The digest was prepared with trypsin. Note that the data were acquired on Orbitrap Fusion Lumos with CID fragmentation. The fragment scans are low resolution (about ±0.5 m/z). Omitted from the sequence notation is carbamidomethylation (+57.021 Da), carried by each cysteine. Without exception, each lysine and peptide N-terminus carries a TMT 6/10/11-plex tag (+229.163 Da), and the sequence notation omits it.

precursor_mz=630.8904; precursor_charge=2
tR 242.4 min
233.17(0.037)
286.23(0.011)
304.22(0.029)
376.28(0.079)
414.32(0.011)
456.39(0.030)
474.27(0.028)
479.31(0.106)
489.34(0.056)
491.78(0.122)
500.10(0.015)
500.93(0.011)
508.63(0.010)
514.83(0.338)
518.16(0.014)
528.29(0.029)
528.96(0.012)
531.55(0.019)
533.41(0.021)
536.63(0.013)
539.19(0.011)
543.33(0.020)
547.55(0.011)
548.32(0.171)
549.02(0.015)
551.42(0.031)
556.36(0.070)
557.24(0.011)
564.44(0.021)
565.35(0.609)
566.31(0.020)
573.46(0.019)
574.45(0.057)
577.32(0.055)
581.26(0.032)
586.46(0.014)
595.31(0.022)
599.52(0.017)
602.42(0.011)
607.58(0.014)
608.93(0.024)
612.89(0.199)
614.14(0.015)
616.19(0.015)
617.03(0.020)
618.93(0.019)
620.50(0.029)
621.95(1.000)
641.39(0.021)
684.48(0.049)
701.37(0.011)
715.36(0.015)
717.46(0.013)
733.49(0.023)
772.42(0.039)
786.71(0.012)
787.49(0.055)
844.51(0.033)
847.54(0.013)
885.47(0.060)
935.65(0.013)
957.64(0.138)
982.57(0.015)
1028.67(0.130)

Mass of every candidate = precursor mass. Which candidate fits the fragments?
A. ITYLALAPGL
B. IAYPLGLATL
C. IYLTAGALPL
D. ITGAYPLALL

B
Matched b and y ions by option: 2 for A, 11 for B, 1 for C and 1 for D.

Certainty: 99%
Marked peaks:
y2: 233.17
y3: 304.22
y5: 474.27
y7: 684.48
b3: 577.32
b5: 787.49
b6: 844.51
b7: 957.64
b8: 1028.67
y5-H2O: 456.39
p-H2O++: 621.95